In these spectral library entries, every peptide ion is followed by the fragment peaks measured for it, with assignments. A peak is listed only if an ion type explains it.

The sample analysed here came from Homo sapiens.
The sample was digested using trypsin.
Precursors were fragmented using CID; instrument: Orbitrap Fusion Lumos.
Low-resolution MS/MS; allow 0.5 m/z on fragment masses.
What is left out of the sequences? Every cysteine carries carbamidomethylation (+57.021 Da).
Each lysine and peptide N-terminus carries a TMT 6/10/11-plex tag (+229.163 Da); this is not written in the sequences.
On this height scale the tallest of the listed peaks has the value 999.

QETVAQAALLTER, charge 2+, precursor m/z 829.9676
```text
(358.20,770) <b1>
(459.27,445) <a2>
(487.32,888) <b2>
(588.40,999) <b3>
(669.43,456) <b4-H2O>
(687.45,838) <b4>
(702.48,562) <y6>
(758.41,549) <b5>
(773.56,650) <y7>
(886.50,725) <b6>
(901.49,405) <y8>
(957.61,558) <b7>
(972.63,594) <y9>
(1028.65,659) <b8>
(1172.75,572) <y11>
(1467.85,512) <b12-NH3>
```
Match confidence: very high, 99%